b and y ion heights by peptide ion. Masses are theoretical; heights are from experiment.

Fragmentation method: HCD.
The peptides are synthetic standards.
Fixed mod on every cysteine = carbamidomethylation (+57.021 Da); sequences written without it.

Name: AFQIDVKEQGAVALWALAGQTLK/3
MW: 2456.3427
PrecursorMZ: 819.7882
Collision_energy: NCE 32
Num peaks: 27
147.113 21 y1
219.113 12 b2
260.197 14 y2
347.171 34 b3
361.245 14 y3
460.255 11 b4
489.303 6 y4
546.325 67 y5
558.788 8 b10(2+)
575.282 13 b5
594.306 23 b11(2+)
617.362 61 y6
643.841 21 b12(2+)
674.351 21 b6
679.359 23 b13(2+)
730.446 73 y7
801.483 100 y8
828.941 12 b15(2+)
864.459 16 b16(2+)
931.488 10 b8
987.562 92 y9
1059.547 10 b9
1100.646 30 y10
1171.683 21 y11
1187.605 22 b11
1357.711 12 b13
1470.795 19 b14

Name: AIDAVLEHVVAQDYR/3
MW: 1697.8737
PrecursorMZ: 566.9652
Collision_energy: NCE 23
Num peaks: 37
185.128 21 b2
291.138 1 y4(2+)
300.155 8 b3
326.656 1 y5(2+)
338.182 9 y2
371.193 4 b4
376.190 1 y6(2+)
425.227 1 b8(2+)
425.725 1 y7(2+)
453.209 1 y3
470.261 2 b5
474.761 1 b9(2+)
494.254 2 y8(2+)
524.295 1 b10(2+)
558.775 3 y9(2+)
559.814 1 b11(2+)
581.268 2 y4
583.345 1 b6
615.317 12 y10(2+)
623.843 1 b12(2+)
652.305 5 y5
664.852 11 y11(2+)
681.357 1 b13(2+)
700.370 12 y12(2+)
712.388 1 b7
751.373 3 y6
757.884 100 y13(2+)
762.888 1 b14(2+)
814.426 1 y14(2+)
849.446 1 b8
850.442 1 y7
948.515 1 b9
987.501 1 y8
1047.583 1 b10
1116.543 1 y9
1118.620 1 b11
1229.627 1 y10

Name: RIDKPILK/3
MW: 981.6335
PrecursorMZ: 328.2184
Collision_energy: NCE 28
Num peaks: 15
147.113 44 y1
187.144 2 y3(2+)
235.670 65 y4(2+)
260.197 63 y2
270.192 25 b2
299.718 2 y5(2+)
305.687 22 b5(2+)
357.231 1 y6(2+)
362.229 10 b6(2+)
373.281 29 y3
385.219 100 b3
418.771 2 b7(2+)
470.334 46 y4
513.314 58 b4
723.451 3 b6

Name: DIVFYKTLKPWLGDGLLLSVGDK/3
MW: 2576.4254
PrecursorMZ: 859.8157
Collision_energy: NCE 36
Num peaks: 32
147.113 12 y1
159.090 5 immonium W
229.118 100 b2
262.140 10 y2
319.161 34 y3
328.187 63 b3
418.230 19 y4
475.255 14 b4
505.262 38 y5
618.346 24 y6
638.318 4 b5
731.430 16 y7
735.404 5 y14(2+)
766.413 2 b6
799.451 4 y15(2+)
844.514 3 y8
867.461 9 b7
867.467 9 b15(2+)
901.535 19 y9
906.517 2 y17(2+)
970.564 3 y18(2+)
980.545 5 b8
980.551 5 b17(2+)
1016.562 6 y10
1052.096 2 y19(2+)
1073.584 30 y11
1125.630 2 y20(2+)
1186.668 16 y12
1372.747 5 y13
1469.800 21 y14
1504.856 1 b12
1597.895 2 y15

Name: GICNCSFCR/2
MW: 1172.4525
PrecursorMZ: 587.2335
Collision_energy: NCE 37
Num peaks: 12
171.113 24 b2
175.119 48 y1
331.143 7 b3
335.150 35 y2
365.144 4 y5(2+)
445.186 3 b4
482.218 47 y3
502.181 3 y7(2+)
569.250 72 y4
729.281 85 y5
843.324 86 y6
1003.354 100 y7

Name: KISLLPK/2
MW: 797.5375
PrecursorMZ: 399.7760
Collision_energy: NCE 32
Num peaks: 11
147.113 13 y1
242.186 3 b2
244.166 100 y2
329.218 1 b3
357.250 9 y3
442.302 5 b4
470.334 2 y4
555.386 8 b5
557.366 25 y5
652.439 1 b6
670.450 18 y6

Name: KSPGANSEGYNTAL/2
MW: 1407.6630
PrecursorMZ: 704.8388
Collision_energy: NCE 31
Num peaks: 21
132.102 27 y1
203.139 60 y2
216.134 51 b2
304.187 14 y3
370.208 2 b4
418.230 4 y4
441.246 15 b5
553.249 27 b11(2+)
555.289 13 b6
603.773 100 b12(2+)
639.291 22 b13(2+)
642.321 9 b7
771.363 31 b8
828.385 33 b9
854.389 8 y8
991.448 89 b10
1039.469 2 y10
1105.491 54 b11
1193.543 18 y12
1206.539 26 b12
1277.576 8 b13

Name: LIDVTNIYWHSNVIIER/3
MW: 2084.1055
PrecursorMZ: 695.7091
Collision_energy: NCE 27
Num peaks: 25
175.119 3 y1
227.175 18 b2
304.162 1 y2
342.202 17 b3
417.246 3 y3
441.271 2 b4
484.270 3 y8(2+)
530.330 3 y4
542.318 1 b5
577.309 3 y9(2+)
629.398 1 y5
656.361 2 b6
658.841 10 y10(2+)
715.383 6 y11(2+)
743.441 1 y6
772.404 12 y12(2+)
778.399 1 b13(2+)
822.928 33 y13(2+)
830.473 8 y7
872.462 12 y14(2+)
929.976 100 y15(2+)
967.532 10 y8
986.518 10 y16(2+)
1153.611 7 y9
1316.675 7 y10